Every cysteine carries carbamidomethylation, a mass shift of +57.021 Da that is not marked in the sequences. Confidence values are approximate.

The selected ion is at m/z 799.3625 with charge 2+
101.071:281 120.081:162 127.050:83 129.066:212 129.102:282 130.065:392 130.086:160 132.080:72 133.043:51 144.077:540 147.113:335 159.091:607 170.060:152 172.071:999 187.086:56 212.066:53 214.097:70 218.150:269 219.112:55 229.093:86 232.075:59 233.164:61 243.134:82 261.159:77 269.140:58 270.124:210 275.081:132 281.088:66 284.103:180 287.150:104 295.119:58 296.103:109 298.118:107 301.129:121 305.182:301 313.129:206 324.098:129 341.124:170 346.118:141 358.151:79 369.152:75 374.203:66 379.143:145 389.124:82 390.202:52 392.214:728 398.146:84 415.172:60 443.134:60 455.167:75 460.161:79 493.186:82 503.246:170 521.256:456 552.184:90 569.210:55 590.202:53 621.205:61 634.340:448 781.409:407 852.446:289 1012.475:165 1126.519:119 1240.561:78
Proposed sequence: (carb)-QWNNCAFLESSAK (very strong, 99%)
Elemental formula: C68H100N20O23S
Precursor error: +7.1 ppm
Intensity explained: 76%
Measured neutral mass: 1596.710 Da
Order taken from the database: none
Matched peaks: 147.113 -> y(1), 218.150 -> y(2), 305.182 -> y(3), 392.214 -> y(4), 521.256 -> y(5), 634.340 -> y(6), 781.409 -> y(7), 852.446 -> y(8), 1012.475 -> y(9), 1126.519 -> y(10), 1240.561 -> y(11), 172.071 -> b(1), 358.151 -> b(2), 129.102 -> y(1)-18, 130.086 -> y(1)-17, 374.203 -> y(4)-18, 503.246 -> y(5)-18, 341.124 -> b(2)-17, 455.167 -> b(3)-17, 569.210 -> b(4)-17, 144.077 -> a(1), 219.112 -> AF internal, 229.093 -> NN internal, 232.075 -> CA internal, 233.164 -> FL-28 internal, 243.134 -> LE internal, 261.159 -> FL internal, 275.081 -> NC internal, 301.129 -> WN internal, 346.118 -> NCA internal, 379.143 -> CAF internal, 389.124 -> NNC internal, 390.202 -> FLE internal, 415.172 -> WNN internal, 460.161 -> NNCA internal, 493.186 -> NCAF internal, 101.071 -> immonium Q, 120.081 -> immonium F, 133.043 -> immonium C(cam), 159.091 -> immonium W

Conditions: Species sampled: Homo sapiens. The peptides come from proteins digested with trypsin. Fragmentation was done with HCD.